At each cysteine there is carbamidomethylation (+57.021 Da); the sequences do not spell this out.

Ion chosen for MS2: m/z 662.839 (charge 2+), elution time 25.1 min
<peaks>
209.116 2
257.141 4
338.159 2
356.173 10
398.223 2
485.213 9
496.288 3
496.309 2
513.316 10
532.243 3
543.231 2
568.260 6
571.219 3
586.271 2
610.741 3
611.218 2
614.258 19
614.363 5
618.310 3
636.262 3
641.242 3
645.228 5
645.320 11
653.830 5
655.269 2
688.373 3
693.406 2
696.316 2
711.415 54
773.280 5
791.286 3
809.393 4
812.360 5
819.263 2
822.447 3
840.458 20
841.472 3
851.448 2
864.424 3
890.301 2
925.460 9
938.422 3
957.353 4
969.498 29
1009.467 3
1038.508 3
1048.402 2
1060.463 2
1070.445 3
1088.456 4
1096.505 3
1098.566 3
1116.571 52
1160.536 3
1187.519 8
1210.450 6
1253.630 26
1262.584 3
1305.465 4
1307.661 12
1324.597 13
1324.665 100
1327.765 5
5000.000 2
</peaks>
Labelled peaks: 338.16 -> b3-18; 356.17 -> b3; 485.21 -> b4; 496.29 -> y4-17; 513.32 -> y4; 614.26 -> b5; 614.36 -> y5; 618.31 -> y10-18^2; 653.83 -> p-18^2; 693.41 -> y6-18; 711.42 -> y6; 812.36 -> b7; 822.45 -> y7-18; 840.46 -> y7; 969.50 -> y8; 1098.57 -> y9-18; 1116.57 -> y9; 1253.63 -> y10; 1324.67 -> p
Proposed peptide: AHFEEPTPIQR (high, 99%)
Molecular formula: C59H89N17O18
Intensity explained: 67%
Backbone bonds with an ion: 7 of 10
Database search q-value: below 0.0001
Order not shown by the fragments: P8-R11

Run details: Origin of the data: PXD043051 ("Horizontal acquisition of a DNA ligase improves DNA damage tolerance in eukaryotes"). The sample was obtained from Adineta vaga. Sample conditions: material: whole animal soluble protein extract. The protease used was trypsin. The peptides were measured on timsTOF Pro.